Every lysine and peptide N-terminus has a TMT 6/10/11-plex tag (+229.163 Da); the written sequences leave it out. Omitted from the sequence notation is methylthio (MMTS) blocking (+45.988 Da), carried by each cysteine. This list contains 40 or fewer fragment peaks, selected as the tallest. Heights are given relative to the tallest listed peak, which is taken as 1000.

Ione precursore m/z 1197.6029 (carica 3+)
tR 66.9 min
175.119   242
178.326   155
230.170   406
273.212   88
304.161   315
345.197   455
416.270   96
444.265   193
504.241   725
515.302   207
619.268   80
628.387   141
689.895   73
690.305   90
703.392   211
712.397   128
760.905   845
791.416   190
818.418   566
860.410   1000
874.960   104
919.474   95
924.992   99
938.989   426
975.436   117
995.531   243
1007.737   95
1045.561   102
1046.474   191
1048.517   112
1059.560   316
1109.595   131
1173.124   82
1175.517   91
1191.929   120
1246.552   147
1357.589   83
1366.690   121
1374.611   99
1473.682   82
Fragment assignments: y1 (175.12), y2 (304.16), y4 (504.24), y5 (619.27), y6 (690.31), y8 (860.41), y9 (975.44), y10 (1046.47), y11 (1175.52), y12 (1246.55), y13 (1374.61), y14 (1473.68), b8++ (703.39), b9++ (760.91), b10++ (818.42), b11++ (874.96), b12++ (938.99), b13++ (995.53), b14++ (1059.56), b16++ (1173.12), y13-NH3 (1357.59), precursor-NH3+++ (1191.93), tag ion (230.17)
Leading candidate: MVALM(ox)QEKN(deam)DLQLQVQAEADGLADAEER
ID confidence: tentative, 45%
Close rivals: M(ox)VALMQEKN(deam)DLQLQVQAEADGLADAEER - tentative, 45%
These differ only in where the modification sits.
Protein: Myosin-4 (Myh4, Q5SX39) | Neutral mass: 3589.787 Da

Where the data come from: Source species: Mus musculus. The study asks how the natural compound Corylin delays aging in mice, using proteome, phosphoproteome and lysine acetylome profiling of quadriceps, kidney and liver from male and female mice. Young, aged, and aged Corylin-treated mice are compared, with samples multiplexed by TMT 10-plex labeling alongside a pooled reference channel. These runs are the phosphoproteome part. Recorded for this sample: strain: C57BL/6J; material: quadriceps muscle; extract: TiO2 phosphopeptide enrichment (acetyl-lysine flow-through); sex: male; mixed groups: young, aged, aged + Corylin, pooled reference. Peptides were produced with trypsin as the protease. Instrument: Orbitrap Fusion Lumos.